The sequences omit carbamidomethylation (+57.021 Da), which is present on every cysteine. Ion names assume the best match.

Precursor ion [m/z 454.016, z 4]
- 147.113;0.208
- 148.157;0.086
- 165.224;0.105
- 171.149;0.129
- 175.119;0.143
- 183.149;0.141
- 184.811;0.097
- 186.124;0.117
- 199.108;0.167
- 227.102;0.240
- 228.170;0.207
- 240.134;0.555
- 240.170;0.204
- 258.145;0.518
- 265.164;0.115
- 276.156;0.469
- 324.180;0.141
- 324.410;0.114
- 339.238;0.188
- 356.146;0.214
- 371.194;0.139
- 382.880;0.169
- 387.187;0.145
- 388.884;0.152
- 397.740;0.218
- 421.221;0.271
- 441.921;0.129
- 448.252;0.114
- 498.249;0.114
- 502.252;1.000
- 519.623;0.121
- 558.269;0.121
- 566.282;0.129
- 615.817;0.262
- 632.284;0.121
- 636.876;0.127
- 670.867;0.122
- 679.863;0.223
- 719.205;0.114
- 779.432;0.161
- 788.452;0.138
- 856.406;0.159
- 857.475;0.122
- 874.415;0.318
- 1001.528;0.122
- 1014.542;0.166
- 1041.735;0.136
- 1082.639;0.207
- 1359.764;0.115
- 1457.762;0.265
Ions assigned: {"y1": 147.113, "PE-CO internal": 199.108, "PE internal": 227.102, "b4++": 228.170, "b2-NH3": 240.170, "y2-H2O": 258.145, "y2": 276.156, "b3-NH3": 339.238, "PEE internal": 356.146, "y6-H2O++": 371.194, "y3-H2O": 387.187, "y4": 502.252, "y13+++": 519.623, "y9++": 566.282, "y10++": 615.817, "y11++": 679.863, "y7-H2O": 856.406, "y7": 874.415}
Ranked matches:
1. KKVVKVEKDEKPEEK - 99%
Modifications: none
Monoisotopic mass: 1812.0357 Da
Cleavages seen: 8 of 14
Protein: RRM domain-containing protein (rbm-28, O62325)
Protein's organism: Caenorhabditis elegans
Peptide ends: one end was not made by the enzyme

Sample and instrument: The sample is from Caenorhabditis elegans. Recorded for this sample: strain: syp-4::ha(ie29); gfp::cosa-1(meIs8); genotype: HA-tagged SYP-4, GFP-tagged COSA-1; material: meiotic nuclei from germline; time: young adult (48 hours after L1); medium: peptone-enriched nematode growth medium with E. coli OP50; treatment: bait: anti-HA antibody (SYP-4::HA); extract: anti-HA immunoprecipitation, in-gel digestion. The digest was prepared with chymotrypsin.